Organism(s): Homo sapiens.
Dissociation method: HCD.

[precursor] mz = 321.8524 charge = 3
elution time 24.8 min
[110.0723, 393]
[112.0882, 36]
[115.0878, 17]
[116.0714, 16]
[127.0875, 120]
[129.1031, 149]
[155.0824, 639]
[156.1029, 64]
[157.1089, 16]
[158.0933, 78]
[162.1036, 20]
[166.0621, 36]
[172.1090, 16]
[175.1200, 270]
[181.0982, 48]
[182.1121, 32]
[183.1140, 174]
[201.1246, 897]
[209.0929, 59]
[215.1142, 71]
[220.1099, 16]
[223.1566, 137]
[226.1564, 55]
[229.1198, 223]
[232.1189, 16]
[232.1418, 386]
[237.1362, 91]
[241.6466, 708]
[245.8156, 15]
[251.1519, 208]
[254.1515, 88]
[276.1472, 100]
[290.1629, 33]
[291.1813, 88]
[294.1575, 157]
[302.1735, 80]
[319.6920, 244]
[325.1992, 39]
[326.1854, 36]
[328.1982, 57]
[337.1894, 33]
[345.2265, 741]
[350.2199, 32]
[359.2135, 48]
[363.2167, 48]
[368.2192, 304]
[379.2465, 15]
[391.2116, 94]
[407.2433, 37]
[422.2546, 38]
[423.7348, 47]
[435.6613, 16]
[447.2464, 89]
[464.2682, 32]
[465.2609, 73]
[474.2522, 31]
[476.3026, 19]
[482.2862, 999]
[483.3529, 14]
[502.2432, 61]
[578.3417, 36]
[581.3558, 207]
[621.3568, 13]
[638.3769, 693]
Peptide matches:
* VEPGVHLGR, 99%
Calculated monoisotopic mass: 962.5298 Da
Protein's organism: Homo sapiens
Peaks accounted for: 110.0723: imm H; 112.0882: imm R-NH3; 127.0875: int. PG-CO; 155.0824: int. PG; 157.1089: y1-H2O; 158.0933: y1-NH3; 175.1200: y1; 201.1246: a2; 215.1142: y2-NH3; 223.1566: int. HL-CO; 229.1198: b2; 232.1418: y2; 237.1362: int. VH; 241.6466: y4²⁺; 245.8156: y7³⁺; 251.1519: int. HL; 254.1515: int. PGV; 291.1813: y5²⁺; 294.1575: int. GVH; 319.6920: y6²⁺; 328.1982: y3-NH3; 345.2265: y3; 350.2199: int. VHL; 368.2192: y7²⁺; 391.2116: int. PGVH; 407.2433: int. GVHL; 423.7348: y8-H2O²⁺; 465.2609: y4-NH3; 482.2862: y4; 581.3558: y5; 621.3568: y6-NH3; 638.3769: y6